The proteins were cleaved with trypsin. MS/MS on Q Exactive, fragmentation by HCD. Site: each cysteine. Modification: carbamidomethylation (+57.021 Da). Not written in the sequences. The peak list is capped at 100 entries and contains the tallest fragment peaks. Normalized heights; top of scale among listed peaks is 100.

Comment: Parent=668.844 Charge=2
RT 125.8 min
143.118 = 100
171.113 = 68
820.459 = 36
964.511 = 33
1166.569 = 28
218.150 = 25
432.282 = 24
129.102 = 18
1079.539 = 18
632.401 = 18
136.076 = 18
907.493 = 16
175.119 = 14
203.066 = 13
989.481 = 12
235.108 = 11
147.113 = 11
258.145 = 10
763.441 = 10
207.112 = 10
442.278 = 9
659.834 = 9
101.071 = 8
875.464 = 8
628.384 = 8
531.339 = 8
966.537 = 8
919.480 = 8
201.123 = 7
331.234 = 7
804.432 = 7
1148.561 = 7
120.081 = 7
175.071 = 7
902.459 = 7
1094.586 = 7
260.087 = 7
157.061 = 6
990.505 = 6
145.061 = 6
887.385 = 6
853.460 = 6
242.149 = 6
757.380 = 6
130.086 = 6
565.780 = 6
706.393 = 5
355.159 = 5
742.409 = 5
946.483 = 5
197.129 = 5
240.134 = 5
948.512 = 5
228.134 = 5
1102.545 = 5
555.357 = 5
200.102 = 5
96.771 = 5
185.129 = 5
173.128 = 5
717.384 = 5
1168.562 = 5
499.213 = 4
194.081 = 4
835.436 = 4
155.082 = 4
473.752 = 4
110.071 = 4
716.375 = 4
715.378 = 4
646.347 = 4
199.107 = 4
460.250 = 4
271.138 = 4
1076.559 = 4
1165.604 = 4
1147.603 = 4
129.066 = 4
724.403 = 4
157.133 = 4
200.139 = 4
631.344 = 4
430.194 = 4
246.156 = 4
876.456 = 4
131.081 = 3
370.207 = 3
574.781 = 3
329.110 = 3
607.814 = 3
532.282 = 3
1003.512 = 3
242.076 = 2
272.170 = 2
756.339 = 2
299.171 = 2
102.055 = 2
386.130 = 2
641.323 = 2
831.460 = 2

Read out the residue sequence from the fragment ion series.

Precursor: m/z 668.844; charge: 2+; neutral mass: 1335.673 Da.

y series, read from the C-terminus, starting from water plus a proton (19.018):
y1 147.113: +128.095 = K
y2 218.150: +71.037 = A
y3 331.234: +113.084 = L/I
y4 432.282: +101.048 = T
y6 632.401: +200.119 = a gap, perhaps L/I + S, or T + V
y7 763.441: +131.040 = M
y8 820.459: +57.018 = G
y9 907.493: +87.034 = S
y10 964.511: +57.018 = G
y11 1079.539: +115.028 = D
y12 1166.569: +87.030 = S
MH+ - last y ion: 170.11 = a gap, perhaps A + V, or G + L/I

b ions, from the N-terminus, starting at a proton (1.007):
b2 171.113: +170.106 = a gap, perhaps A + V, or G + L/I
b3 258.145: +87.032 = S
b5 430.194: +172.049 = a gap, perhaps D + G

Together the steps give [170.106 Da]SDGSGM[200.119 Da]TLAK, with each open stretch written as its mass. L is written for L/I.

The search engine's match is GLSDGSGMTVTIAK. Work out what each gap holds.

Gap 170.106 -> GL (170.106)
Gap 200.119 -> TV (200.116)
Its calculated mass is 1335.670 Da, and the precursor gives 1335.673.

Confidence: high, 99%
Annotated peaks:
129.102 → y1-H2O
130.086 → y1-NH3
143.118 → a2
145.061 → internal GS
147.113 → y1
157.133 → internal IA-CO
171.113 → b2
175.071 → internal SD-CO
185.129 → internal IA
200.139 → y2-H2O
201.123 → y2-NH3
203.066 → internal SD
218.150 → y2
240.134 → b3-H2O
242.076 → internal SDG-H2O
258.145 → b3
260.087 → internal SDG
331.234 → y3
355.159 → b4-H2O
430.194 → b5
432.282 → y4
473.752 → y10-H2O^2
499.213 → b6-H2O
574.781 → y12-H2O^2
632.401 → y6
659.834 → p-H2O^2
763.441 → y7
820.459 → y8
887.385 → b10-H2O
907.493 → y9
964.511 → y10
1079.539 → y11
1148.561 → y12-H2O
1166.569 → y12